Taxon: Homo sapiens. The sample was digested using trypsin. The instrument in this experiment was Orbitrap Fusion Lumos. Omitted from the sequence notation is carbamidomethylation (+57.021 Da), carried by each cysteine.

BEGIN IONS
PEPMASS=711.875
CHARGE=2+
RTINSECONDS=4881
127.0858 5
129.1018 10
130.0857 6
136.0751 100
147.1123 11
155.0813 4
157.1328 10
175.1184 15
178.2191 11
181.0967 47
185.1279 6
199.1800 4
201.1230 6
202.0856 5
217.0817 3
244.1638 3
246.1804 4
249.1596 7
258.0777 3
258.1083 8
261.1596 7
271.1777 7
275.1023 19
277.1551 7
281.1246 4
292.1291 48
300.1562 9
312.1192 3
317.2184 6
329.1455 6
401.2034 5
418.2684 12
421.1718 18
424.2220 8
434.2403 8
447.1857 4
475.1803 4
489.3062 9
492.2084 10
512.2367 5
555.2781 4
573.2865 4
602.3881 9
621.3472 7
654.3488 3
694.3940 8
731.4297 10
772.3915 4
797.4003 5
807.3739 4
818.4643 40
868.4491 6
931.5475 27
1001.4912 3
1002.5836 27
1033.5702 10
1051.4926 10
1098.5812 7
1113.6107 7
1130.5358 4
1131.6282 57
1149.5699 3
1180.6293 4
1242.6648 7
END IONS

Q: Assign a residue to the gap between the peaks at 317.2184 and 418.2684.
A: Here the gap is 101.0500, a match for threonine (T) with its residue mass of 101.0477.

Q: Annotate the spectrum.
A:
129.10 y1-H2O
130.09 y1-NH3
136.08 Y immonium
147.11 y1
157.13 int AL-CO
185.13 int AL
201.12 int LS
217.08 int SE
246.18 y2
258.11 int QE
275.10 b2-NH3
292.13 b2
317.22 y3
329.15 int QEA
401.20 int EALS
418.27 y4
421.17 b3
475.18 b4-NH3
489.31 y5
492.21 b4
602.39 y6
621.35 y12-H2O++
731.43 y7
818.46 y8
931.55 y9
1002.58 y10
1113.61 y11-H2O
1131.63 y11
1242.66 y12-NH3

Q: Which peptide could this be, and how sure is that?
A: YQEALSELATAVK [very high, 99%]